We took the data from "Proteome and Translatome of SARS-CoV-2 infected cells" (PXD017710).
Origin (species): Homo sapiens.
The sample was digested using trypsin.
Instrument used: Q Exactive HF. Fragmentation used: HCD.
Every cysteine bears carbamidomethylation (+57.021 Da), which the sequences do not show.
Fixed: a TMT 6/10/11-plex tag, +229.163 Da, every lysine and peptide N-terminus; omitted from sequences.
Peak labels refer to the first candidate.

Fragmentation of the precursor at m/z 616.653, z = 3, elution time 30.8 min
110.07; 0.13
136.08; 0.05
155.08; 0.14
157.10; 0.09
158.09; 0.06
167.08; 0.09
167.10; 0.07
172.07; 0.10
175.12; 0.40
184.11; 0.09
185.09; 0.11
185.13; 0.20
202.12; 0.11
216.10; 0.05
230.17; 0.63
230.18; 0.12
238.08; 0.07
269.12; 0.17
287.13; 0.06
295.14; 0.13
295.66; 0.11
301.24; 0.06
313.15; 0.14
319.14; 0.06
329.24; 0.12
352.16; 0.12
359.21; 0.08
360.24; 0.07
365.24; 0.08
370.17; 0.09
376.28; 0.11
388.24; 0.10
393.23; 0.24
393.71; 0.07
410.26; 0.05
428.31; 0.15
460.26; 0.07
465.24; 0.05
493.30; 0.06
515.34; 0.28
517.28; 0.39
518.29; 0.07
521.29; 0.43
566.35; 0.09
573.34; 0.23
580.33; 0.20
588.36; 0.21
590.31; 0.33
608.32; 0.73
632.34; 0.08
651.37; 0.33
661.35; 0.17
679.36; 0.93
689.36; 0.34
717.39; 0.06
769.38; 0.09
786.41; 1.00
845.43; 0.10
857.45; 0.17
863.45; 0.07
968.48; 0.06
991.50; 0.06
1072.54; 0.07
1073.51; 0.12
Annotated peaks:
175.12	y_1 +R
518.29	y_4 +TIE
632.34	y_5 +N
689.36	y_6 +G
786.41	y_7 +P
393.71	y_7++
857.45	y_8 +A
1072.54	y_10 +SQ
393.23	b_1 +Y
521.29	b_2 +Q
608.32	b_3 +S
679.36	b_4 +A
863.45	b_6 +PS
991.50	b_7 +Q
158.09	y_1-NH3
287.13	y_2-NH3
769.38	y_7-NH3
968.48	y_9-NH3
590.31	b_3-H2O
661.35	b_4-H2O
845.43	b_6-H2O
365.24	a_1
493.30	a_2
580.33	a_3
651.37	a_4
155.08	PG internal
157.10	PS-CO internal
167.08	PS-H2O internal
172.07	GN internal
185.09	PS internal
216.10	QS internal
269.12	PGN internal
295.14	PSQ-H2O internal
313.15	PSQ internal
370.17	PGNT internal
136.08	immonium Y
230.17	tag ion
Proposed peptide: YQSAPSQAPGNTIER
Match confidence: almost certain, 99%
Lower-ranked matches: nothing close
Formula: C76[13C]4H127N22[15N]O27
Monoisotopic mass: 1846.9376 Da
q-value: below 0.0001
Observed mass: 1846.937 Da
Residues the ladder does not order: T12-E14